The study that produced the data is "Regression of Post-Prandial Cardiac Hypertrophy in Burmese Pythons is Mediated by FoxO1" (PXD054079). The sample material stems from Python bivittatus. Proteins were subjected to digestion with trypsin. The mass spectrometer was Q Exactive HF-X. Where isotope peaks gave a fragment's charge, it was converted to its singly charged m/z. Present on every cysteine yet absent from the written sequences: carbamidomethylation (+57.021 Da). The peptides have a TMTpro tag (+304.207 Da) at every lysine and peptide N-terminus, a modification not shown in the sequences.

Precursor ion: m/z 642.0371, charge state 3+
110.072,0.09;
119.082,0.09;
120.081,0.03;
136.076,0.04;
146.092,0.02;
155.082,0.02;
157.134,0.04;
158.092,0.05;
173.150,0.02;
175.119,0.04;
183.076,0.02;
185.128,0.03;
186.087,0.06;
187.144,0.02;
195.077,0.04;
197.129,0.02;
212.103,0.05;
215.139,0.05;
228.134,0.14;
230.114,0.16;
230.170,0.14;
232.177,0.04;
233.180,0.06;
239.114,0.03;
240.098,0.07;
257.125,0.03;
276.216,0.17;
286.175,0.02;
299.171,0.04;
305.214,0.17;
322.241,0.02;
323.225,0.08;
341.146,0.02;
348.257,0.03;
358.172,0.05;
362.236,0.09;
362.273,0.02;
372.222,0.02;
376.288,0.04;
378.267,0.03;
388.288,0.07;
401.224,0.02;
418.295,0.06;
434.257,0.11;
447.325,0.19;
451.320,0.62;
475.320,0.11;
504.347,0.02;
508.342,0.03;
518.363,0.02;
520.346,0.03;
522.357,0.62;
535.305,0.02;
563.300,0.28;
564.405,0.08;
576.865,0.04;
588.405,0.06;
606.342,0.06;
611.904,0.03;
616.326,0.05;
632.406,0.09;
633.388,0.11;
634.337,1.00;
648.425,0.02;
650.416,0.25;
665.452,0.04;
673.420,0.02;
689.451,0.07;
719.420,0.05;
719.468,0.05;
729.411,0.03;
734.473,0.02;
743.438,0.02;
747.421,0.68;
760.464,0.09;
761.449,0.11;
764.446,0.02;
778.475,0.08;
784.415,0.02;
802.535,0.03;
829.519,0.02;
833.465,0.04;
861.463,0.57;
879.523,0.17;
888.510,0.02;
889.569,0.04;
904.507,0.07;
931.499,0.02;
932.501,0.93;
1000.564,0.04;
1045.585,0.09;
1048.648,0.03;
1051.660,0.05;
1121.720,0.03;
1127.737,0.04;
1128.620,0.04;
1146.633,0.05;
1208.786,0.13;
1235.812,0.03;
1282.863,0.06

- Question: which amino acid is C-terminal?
  K (lysine).

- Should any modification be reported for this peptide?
  Negative.

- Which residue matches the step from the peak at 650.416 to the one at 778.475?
  That is a gap of 128.059, so it matches glutamine (Q) (residue mass 128.059).

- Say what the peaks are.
  m/z 451.320: y1 +K
m/z 522.357: y2 +A
m/z 650.416: y3 +Q
m/z 778.475: y4 +Q
m/z 879.523: y5 +T
m/z 434.257: b1 +E
m/z 563.300: b2 +E
m/z 634.337: b3 +A
m/z 747.421: b4 +L
m/z 861.463: b5 +N
m/z 932.501: b6 +A
m/z 1045.585: b7 +I
m/z 1146.633: b8 +T
m/z 504.347: y2-H2O
m/z 632.406: y3-H2O
m/z 633.388: y3-NH3
m/z 760.464: y4-H2O
m/z 761.449: y4-NH3
m/z 616.326: b3-H2O
m/z 729.411: b4-H2O
m/z 1128.620: b8-H2O
m/z 535.305: a2
m/z 606.342: a3
m/z 833.465: a5
m/z 904.507: a6
m/z 157.134: internal AL-CO
m/z 158.092: internal NA-CO
m/z 185.128: internal AL
m/z 186.087: internal NA
m/z 187.144: internal IT-CO
m/z 197.129: internal IT-H2O
m/z 212.103: internal TQ-H2O
m/z 215.139: internal IT
m/z 228.134: internal LN
m/z 230.114: internal TQ
m/z 257.125: internal QQ
m/z 286.175: internal AIT
m/z 299.171: internal ALN
m/z 358.172: internal TQQ
m/z 305.214: intact tag

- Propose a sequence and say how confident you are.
  EEALNAITQQAK
Reliability: 99%